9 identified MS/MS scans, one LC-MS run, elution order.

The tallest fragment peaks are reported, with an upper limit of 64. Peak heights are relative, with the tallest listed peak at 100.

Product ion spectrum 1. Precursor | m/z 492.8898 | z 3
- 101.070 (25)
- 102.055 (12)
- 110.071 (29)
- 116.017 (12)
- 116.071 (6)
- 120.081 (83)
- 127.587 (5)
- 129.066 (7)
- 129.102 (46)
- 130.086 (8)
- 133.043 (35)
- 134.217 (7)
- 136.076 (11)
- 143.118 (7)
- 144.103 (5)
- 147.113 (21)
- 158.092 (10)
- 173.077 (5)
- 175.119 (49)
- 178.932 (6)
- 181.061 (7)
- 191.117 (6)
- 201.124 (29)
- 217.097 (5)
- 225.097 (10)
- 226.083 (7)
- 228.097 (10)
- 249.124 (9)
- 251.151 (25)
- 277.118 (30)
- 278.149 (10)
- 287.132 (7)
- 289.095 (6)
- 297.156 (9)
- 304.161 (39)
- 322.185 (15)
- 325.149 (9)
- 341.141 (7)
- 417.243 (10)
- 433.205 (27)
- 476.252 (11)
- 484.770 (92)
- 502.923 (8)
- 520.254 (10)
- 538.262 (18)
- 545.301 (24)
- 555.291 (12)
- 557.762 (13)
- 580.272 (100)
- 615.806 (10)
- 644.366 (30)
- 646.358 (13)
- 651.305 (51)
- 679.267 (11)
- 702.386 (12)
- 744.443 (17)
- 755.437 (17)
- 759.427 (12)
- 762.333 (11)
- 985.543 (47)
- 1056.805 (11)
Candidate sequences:
  LHASEC[+57.0215]QAFEER (0.99)
Elemental formula: C61H93N19O22S | Theoretical neutral mass: 1475.6463 Da
Peak annotations: 175.119 [y1], 304.161 [y2], 433.205 [y3], 580.272 [y4], 651.305 [y5], 251.151 [b2], 322.185 [b3], 538.262 [b5], 158.092 [y1-NH3], 287.132 [y2-NH3], 520.254 [b5-H2O], 101.070 [imm Q], 102.055 [imm E], 110.071 [imm H], 120.081 [imm F], 133.043 [imm C(cam)]

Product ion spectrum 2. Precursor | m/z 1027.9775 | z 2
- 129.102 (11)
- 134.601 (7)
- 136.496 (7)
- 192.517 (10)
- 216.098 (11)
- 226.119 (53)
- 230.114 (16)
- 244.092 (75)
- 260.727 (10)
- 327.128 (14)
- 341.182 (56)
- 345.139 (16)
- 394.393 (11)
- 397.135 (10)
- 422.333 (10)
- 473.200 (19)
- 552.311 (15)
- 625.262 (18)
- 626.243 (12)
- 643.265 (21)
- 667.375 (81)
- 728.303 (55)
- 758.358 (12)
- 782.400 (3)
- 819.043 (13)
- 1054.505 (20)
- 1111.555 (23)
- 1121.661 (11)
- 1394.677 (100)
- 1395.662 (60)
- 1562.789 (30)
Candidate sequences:
  NETQSTPGESELDPTKPQP (0.90)
Elemental formula: C85H135N23O36 | Theoretical neutral mass: 2053.9440 Da
Peak annotations: 341.182 [y3], 667.375 [y6], 782.400 [y7], 1111.555 [y10], 1394.677 [y13], 244.092 [b2], 345.139 [b3], 473.200 [b4], 226.119 [y2-H2O], 552.311 [y5-H2O], 327.128 [b3-H2O], 643.265 [b6-H2O], 216.098 [a2], 230.114 [int. TQ]

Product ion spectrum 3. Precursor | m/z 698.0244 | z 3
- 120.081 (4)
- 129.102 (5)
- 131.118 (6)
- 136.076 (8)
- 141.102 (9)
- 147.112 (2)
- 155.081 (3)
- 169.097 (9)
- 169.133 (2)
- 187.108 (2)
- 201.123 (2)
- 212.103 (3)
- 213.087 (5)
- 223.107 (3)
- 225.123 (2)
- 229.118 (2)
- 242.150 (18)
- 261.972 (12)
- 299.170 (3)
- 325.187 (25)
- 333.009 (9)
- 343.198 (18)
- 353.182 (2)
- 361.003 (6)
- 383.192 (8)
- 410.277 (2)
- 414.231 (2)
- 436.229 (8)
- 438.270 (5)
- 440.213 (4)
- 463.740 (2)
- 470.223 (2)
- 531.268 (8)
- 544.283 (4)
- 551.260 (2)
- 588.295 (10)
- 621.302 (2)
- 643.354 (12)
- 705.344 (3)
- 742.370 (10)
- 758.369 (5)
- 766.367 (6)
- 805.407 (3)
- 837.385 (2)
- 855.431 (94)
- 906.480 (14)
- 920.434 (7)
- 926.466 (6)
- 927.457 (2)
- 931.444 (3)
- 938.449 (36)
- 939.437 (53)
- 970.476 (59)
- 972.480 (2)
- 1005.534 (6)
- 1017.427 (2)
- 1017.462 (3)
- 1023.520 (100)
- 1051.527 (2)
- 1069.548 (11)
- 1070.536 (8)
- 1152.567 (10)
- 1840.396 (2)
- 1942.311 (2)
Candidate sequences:
  RNM[+15.9949]IGPGIDVPAPDVNTGPR (0.99)
Elemental formula: C88H146N28O29S | Theoretical neutral mass: 2091.0531 Da | Species: Drosophila melanogaster
Peak annotations: 544.283 [y5], 643.354 [y6], 758.369 [y7], 855.431 [y8], 926.466 [y9], 463.740 [y9²⁺], 1023.520 [y10], 531.268 [b4], 588.295 [b5], 742.370 [b7], 970.476 [b9], 1069.548 [b10], 906.480 [b9-CH4SO], 1051.527 [b10-H2O], 141.102 [int. PA-CO], 155.081 [int. GP], 169.097 [int. PA], 201.123 [int. ID-CO], 212.103 [int. GPG], 213.087 [int. PD], 229.118 [int. ID], 325.187 [int. IGPG], 383.192 [int. PGID]

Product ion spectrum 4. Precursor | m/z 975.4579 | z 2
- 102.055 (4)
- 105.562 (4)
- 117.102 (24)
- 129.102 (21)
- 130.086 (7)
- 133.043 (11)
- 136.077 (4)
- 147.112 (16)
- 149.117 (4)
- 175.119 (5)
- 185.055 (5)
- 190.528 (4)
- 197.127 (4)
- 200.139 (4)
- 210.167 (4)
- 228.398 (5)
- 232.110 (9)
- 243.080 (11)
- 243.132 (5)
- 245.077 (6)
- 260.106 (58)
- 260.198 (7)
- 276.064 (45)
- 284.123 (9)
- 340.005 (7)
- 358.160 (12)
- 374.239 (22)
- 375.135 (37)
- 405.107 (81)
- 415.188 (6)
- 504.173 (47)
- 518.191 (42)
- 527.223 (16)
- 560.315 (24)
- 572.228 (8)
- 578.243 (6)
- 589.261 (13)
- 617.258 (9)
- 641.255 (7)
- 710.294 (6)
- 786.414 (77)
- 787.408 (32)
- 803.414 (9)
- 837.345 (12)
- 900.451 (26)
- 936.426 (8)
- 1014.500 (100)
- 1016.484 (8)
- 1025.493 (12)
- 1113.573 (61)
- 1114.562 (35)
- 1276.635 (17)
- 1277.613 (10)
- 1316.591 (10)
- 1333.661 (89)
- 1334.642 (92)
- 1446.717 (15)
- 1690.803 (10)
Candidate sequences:
  VC[+57.0215]DELGYVNNPEWNLK (0.99)
Elemental formula: C86H128N22O28S | Theoretical neutral mass: 1948.8989 Da | Species: Drosophila melanogaster
Peak annotations: 147.112 [y1], 260.198 [y2], 374.239 [y3], 560.315 [y4], 786.414 [y6], 900.451 [y7], 1014.500 [y8], 1113.573 [y9], 1276.635 [y10], 1333.661 [y11], 1446.717 [y12], 1690.803 [y14], 260.106 [b2], 375.135 [b3], 504.173 [b4], 617.258 [b5], 837.345 [b7], 936.426 [b8], 129.102 [y1-H2O], 130.086 [y1-NH3], 232.110 [a2], 589.261 [a5], 243.132 [int. EL], 245.077 [int. DE], 276.064 [int. C[+57.0215]D], 358.160 [int. DEL], 405.107 [int. C[+57.0215]DE], 518.191 [int. C[+57.0215]DEL], 527.223 [int. NPEW], 102.055 [imm E], 133.043 [imm C(cam)], 136.077 [imm Y]

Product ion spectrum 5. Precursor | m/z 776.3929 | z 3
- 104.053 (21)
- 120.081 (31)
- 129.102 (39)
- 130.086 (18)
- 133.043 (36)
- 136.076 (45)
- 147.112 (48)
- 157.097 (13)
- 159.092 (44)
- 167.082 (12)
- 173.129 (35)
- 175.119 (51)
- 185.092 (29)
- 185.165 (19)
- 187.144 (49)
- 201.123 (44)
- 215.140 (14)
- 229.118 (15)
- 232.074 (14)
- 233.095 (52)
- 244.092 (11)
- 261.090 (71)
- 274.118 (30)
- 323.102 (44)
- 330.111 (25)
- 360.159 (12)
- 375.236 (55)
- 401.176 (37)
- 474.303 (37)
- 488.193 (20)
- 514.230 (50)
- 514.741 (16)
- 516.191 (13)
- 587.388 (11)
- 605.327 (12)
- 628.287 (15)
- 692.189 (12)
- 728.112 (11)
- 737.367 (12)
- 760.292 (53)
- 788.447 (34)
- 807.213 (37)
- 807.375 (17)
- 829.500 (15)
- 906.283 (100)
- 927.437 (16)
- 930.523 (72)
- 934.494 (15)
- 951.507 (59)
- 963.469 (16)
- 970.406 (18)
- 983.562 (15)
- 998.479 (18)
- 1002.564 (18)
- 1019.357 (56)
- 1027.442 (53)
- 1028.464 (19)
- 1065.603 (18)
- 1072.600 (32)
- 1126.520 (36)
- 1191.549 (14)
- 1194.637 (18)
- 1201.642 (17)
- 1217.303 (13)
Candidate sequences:
  REDPM[+15.9949]DPLGVEAATNQIVSLR (0.99)
Elemental formula: C97H163N29O35S | Theoretical neutral mass: 2326.1587 Da | Species: Drosophila melanogaster
Peak annotations: 175.119 [y1], 375.236 [y3], 474.303 [y4], 587.388 [y5], 829.500 [y7], 930.523 [y8], 1072.600 [y10], 1201.642 [y11], 401.176 [b3], 760.292 [b6], 1027.442 [b9], 514.230 [b9²⁺], 1126.520 [b10], 628.287 [b11²⁺], 927.437 [b17²⁺], 983.562 [y9-H2O], 104.053 [imm M]

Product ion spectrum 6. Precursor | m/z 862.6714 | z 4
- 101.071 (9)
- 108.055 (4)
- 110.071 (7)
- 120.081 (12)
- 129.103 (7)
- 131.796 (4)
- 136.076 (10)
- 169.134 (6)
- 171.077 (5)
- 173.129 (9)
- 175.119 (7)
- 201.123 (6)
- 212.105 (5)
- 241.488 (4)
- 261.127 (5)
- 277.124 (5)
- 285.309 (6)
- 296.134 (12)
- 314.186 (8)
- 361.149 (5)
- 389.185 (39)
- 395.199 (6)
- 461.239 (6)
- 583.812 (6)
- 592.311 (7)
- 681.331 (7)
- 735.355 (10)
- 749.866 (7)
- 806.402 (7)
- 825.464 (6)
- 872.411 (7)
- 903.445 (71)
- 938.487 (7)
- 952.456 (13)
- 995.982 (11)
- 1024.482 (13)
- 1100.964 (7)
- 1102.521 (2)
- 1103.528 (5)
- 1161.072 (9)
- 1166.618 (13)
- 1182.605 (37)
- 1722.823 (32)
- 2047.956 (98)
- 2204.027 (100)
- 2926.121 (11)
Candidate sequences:
  ASHVSFSGVASTIGVGSYEIHPFVDVRPC[+57.0215]SER (0.90)
Elemental formula: C151H231N43O48S | Theoretical neutral mass: 3446.6677 Da | Species: Drosophila melanogaster
Peak annotations: 175.119 [y1], 903.445 [y7], 681.331 [y11²⁺], 749.866 [y12²⁺], 806.402 [y13²⁺], 952.456 [y15²⁺], 995.982 [y16²⁺], 2047.956 [y17], 1024.482 [y17²⁺], 2204.027 [y19], 1102.521 [y19²⁺], 735.355 [y19³⁺], 296.134 [b3], 395.199 [b4], 872.411 [b9], 1722.823 [y14-H2O], 461.239 [int. FVDV], 110.071 [imm H], 120.081 [imm F], 136.076 [imm Y]

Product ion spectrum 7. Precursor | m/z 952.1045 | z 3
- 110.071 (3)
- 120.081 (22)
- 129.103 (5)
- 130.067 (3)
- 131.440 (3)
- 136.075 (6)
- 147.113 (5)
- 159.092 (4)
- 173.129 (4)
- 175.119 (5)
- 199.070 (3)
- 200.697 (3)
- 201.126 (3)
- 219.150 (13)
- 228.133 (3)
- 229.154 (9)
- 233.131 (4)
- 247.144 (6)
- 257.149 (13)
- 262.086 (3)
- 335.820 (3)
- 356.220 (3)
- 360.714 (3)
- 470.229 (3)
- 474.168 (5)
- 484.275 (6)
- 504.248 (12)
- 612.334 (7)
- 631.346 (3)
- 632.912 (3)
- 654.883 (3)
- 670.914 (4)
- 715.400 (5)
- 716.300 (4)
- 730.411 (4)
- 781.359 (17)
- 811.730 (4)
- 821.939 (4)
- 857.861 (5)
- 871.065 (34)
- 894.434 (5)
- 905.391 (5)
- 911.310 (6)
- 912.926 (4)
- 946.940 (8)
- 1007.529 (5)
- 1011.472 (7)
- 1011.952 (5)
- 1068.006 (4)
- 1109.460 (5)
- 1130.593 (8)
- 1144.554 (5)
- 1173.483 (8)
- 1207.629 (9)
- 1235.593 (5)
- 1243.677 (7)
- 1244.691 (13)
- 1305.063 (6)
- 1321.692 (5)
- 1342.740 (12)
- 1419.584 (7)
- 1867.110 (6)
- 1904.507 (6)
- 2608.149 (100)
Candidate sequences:
  FVPSC[+57.0215]ELEC[+57.0215]SPVSMSHLIGWEYAR (0.90)
Elemental formula: C126H188N32O38S3 | Theoretical neutral mass: 2853.2924 Da | Species: Drosophila melanogaster
Peak annotations: 175.119 [y1], 781.359 [y6], 894.434 [y7], 1007.529 [y8], 946.940 [y16²⁺], 1011.472 [y17²⁺], 1068.006 [y18²⁺], 2608.149 [y22], 247.144 [b2], 1305.063 [b22²⁺], 219.150 [a2], 474.168 [int. PSC[+57.0215]E], 110.071 [imm H], 120.081 [imm F], 136.075 [imm Y], 159.092 [imm W]

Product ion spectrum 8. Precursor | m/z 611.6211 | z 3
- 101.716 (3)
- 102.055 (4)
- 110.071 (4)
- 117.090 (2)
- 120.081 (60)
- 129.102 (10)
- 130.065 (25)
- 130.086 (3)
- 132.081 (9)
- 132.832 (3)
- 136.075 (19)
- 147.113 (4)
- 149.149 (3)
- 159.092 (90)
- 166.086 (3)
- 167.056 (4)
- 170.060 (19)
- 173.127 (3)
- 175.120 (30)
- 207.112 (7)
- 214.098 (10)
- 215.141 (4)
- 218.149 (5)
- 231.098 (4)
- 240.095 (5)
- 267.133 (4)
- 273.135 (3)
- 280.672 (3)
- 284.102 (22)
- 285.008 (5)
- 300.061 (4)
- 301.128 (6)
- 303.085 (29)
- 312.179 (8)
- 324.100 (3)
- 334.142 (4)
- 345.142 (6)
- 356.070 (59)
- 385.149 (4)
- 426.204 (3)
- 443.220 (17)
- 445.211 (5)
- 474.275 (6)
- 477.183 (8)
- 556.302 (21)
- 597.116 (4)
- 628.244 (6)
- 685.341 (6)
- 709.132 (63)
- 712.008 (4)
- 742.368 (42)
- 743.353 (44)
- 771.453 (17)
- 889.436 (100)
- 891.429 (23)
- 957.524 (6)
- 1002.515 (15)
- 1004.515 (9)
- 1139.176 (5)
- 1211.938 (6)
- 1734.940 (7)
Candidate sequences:
  WNTENWLFGEIMHR (0.99)
Elemental formula: C84H117N23O22S | Theoretical neutral mass: 1831.8464 Da | Species: Drosophila melanogaster
Peak annotations: 175.120 [y1], 312.179 [y2], 443.220 [y3], 556.302 [y4], 685.341 [y5], 742.368 [y6], 889.436 [y7], 1002.515 [y8], 301.128 [b2], 284.102 [b2-NH3], 385.149 [b3-NH3], 628.244 [b5-NH3], 273.135 [a2], 231.098 [int. TE], 334.142 [int. FGE], 345.142 [int. NTE], 102.055 [imm E], 110.071 [imm H], 120.081 [imm F], 159.092 [imm W]

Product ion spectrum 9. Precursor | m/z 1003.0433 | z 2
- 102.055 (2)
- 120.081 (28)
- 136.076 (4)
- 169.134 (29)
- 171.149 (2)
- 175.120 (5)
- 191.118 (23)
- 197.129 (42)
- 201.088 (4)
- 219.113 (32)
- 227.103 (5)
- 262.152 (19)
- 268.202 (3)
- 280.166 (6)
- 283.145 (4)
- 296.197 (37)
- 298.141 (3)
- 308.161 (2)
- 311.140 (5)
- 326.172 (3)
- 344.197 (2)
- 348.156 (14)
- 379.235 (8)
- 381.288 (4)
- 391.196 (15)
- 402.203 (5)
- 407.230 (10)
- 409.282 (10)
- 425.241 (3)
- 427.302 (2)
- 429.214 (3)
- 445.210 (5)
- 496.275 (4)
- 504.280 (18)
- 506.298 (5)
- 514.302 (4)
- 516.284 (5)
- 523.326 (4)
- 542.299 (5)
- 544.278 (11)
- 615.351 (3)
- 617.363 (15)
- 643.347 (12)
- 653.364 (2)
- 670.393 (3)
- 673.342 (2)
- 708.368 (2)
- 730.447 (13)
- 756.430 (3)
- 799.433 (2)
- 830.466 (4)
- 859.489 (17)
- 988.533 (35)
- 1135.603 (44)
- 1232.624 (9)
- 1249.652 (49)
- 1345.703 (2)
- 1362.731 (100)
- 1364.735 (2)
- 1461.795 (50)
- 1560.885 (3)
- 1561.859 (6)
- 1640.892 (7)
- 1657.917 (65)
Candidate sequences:
  FAEPVVLNFEELLLESR (0.90)
Elemental formula: C93H145N21O28 | Theoretical neutral mass: 2004.0568 Da | Species: Drosophila melanogaster
Peak annotations: 175.120 [y1], 262.152 [y2], 391.196 [y3], 504.280 [y4], 617.363 [y5], 730.447 [y6], 859.489 [y7], 988.533 [y8], 1135.603 [y9], 1249.652 [y10], 1362.731 [y11], 1461.795 [y12], 1657.917 [y14], 219.113 [b2], 348.156 [b3], 445.210 [b4], 544.278 [b5], 643.347 [b6], 756.430 [b7], 1232.624 [y10-NH3], 1345.703 [y11-NH3], 1640.892 [y14-NH3], 191.118 [a2], 516.284 [a5], 615.351 [a6], 169.134 [int. PV-CO], 197.129 [int. PV], 201.088 [int. AE], 227.103 [int. EP], 296.197 [int. PVV], 298.141 [int. AEP], 308.161 [int. EPV-H2O], 326.172 [int. EPV], 409.282 [int. PVVL], 425.241 [int. EPVV], 523.326 [int. PVVLN], 670.393 [int. PVVLNF], 102.055 [imm E], 120.081 [imm F]

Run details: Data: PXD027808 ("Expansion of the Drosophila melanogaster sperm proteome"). Organism of origin: Drosophila melanogaster. Sperm in LDS buffer with reducing agent, 1D SDS-PAGE, in-gel trypsin digestion; nano C18 EASY-spray column, 120 min acetonitrile gradient; Q Exactive, data-dependent Top 20 MS/MS. Experimental condition: strain: w1118; material: sperm from seminal vesicles; time: 7 days old; medium: cornmeal medium. Proteolysis was carried out with trypsin. Instrument of acquisition: Q Exactive.